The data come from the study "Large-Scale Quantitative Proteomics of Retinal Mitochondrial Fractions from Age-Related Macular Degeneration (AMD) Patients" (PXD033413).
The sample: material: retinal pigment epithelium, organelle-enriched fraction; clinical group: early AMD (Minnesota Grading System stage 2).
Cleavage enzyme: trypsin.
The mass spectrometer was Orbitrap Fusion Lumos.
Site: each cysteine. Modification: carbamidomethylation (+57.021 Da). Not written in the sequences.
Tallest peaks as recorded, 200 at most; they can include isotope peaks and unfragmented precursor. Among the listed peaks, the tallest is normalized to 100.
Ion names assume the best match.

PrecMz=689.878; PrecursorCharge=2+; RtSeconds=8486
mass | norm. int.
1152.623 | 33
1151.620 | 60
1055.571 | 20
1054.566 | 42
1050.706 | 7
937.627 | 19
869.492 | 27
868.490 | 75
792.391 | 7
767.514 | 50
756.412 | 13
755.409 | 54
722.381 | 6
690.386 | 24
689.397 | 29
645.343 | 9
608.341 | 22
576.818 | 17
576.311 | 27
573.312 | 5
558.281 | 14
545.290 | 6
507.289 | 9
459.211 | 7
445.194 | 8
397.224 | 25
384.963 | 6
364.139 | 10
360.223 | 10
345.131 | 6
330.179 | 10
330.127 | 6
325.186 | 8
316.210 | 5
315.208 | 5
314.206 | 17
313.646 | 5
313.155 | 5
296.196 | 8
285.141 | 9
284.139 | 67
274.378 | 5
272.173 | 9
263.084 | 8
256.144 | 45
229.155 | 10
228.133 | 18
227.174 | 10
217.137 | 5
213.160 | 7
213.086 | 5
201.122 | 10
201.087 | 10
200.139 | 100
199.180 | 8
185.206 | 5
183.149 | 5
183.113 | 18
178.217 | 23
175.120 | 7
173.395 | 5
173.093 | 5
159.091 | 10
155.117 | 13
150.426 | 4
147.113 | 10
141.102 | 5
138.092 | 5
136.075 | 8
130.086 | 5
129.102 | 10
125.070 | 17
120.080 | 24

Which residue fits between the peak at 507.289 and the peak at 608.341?
The spacing of 101.052 matches threonine (T), whose residue mass is 101.048.

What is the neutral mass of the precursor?
A neutral mass of 1377.741 Da follows from (m/z − 1.00728) × 2.

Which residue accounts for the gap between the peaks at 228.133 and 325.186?
It works out to 97.053, which fits proline (P) (residue mass 97.053).

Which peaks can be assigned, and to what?
120.080 (imm. F), 129.102 (y1-H2O), 130.086 (y1-NH3), 147.113 (y1), 159.091 (imm. W), 200.139 (a2), 228.133 (b2), 229.155 (y2-NH3), 256.144 (internal PW-CO), 284.139 (internal PW), 285.141 (internal PW isotope), 325.186 (b3), 360.223 (y3), 397.224 (internal LPW), 507.289 (y4), 576.311 (y9++), 576.818 (y9++ isotope), 608.341 (y5), 755.409 (y6), 756.412 (y6 isotope), 868.490 (y7), 869.492 (y7 isotope), 1054.566 (y8), 1055.571 (y8 isotope), 1151.620 (y9), 1152.623 (y9 isotope)

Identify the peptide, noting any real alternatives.
NLPWLFTFNVK
Conf.: 99%

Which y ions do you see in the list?
y1, y3, y4, y5, y6, y7, y8 and y9.

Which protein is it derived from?
Band 4.1-like protein 2 (EPB41L2, O43491), residues 285 to 295.